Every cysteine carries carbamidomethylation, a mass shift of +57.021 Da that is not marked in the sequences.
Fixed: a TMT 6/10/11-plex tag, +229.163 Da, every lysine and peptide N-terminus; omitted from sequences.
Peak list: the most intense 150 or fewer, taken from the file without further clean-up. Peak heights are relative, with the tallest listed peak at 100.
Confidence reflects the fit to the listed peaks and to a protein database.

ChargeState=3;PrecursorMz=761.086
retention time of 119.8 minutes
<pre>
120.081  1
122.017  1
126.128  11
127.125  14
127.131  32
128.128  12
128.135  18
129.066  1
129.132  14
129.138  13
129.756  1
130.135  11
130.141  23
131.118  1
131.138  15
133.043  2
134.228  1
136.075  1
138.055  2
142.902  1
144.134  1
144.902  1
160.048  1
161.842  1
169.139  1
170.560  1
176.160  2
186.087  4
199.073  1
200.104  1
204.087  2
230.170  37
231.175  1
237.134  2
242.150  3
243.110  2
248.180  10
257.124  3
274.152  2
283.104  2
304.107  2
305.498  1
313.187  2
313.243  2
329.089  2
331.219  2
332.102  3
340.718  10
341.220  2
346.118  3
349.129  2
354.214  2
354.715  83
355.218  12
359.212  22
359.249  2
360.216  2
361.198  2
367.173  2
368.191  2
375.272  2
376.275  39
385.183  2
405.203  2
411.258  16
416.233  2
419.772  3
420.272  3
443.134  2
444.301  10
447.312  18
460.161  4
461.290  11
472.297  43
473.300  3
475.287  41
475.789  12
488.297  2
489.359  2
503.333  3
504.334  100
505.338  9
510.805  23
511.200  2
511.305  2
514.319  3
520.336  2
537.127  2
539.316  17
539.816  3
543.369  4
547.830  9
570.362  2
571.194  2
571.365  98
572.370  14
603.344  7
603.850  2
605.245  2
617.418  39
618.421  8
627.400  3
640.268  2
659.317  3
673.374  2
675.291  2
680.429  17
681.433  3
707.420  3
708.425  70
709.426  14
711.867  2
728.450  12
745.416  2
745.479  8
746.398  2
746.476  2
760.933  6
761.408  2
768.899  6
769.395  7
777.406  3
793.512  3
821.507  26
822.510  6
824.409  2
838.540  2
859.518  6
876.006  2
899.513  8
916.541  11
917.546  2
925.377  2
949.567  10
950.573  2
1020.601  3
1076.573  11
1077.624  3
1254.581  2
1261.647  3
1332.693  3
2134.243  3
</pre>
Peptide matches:
- EIVHIQAGQCGNQIGAK (tentative, 50%)
- EIVHLQAGQCGNQIGAK (tentative, 50%)
The I/L forms fit the peaks equally well.
Annotated peaks, assuming the first: [(504.334, "y3"), (571.365, "b3"), (354.715, "b4 2+"), (708.425, "b4"), (472.297, "b2"), (475.287, "b6 2+"), (617.418, "y4"), (376.275, "y1"), (230.170, "whole tag"), (127.131, "tag reporter"), (821.507, "b5"), (130.141, "tag reporter"), (510.805, "b7 2+"), (359.212, "b1"), (128.135, "tag reporter"), (447.312, "y2"), (680.429, "a4"), (539.316, "b8 2+"), (411.258, "b5 2+"), (131.138, "tag reporter"), (129.132, "tag reporter"), (572.370, "b3 M+1"), (709.426, "b4 M+1"), (127.125, "tag reporter"), (129.138, "tag reporter"), (728.450, "y5-NH3"), (128.128, "tag reporter"), (355.218, "b4 2+ M+1"), (475.789, "b6 2+ M+1"), (126.128, "tag reporter"), (1076.573, "y8"), (916.541, "y7"), (130.135, "tag reporter"), (444.301, "a2"), (949.567, "b6"), (505.338, "y3 M+1"), (618.421, "y4 M+1"), (899.513, "y7-NH3"), (745.479, "y5"), (769.395, "b12 2+ M+1"), (603.344, "b9 2+"), (822.510, "b5 M+1"), (859.518, "y6"), (768.899, "b12 2+"), (460.161, "int QCGN"), (543.369, "a3"), (186.087, "int GQ"), (257.124, "int QAG"), (1261.647, "y10"), (539.816, "b8 2+ M+1"), (681.433, "a4 M+1"), (1332.693, "y11"), (473.300, "b2 M+1"), (332.102, "int CGN"), (793.512, "a5"), (1020.601, "b7"), (1077.624, "b8"), (242.150, "int IQ"), (346.118, "int GQC"), (511.305, "b7 2+ M+1"), (824.409, "b13-NH3 2+"), (950.573, "b6 M+1"), (331.219, "a1"), (313.187, "int IQA"), (711.867, "b11 2+"), (917.546, "y7 M+1"), (359.249, "y1-NH3"), (385.183, "int QAGQ"), (237.134, "int VH"), (746.476, "y5 M+1"), (360.216, "b1 M+1"), (603.850, "b9 2+ M+1"), (243.110, "int NQ"), (133.043, "imm. C(cam)"), (231.175, "whole tag M+1"), (129.066, "int AG"), (200.104, "int QA")]

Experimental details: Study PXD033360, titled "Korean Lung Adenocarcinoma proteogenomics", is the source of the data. This sample is of Homo sapiens origin. Protease for the digest: trypsin. Instrument = Q Exactive; fragmentation = HCD.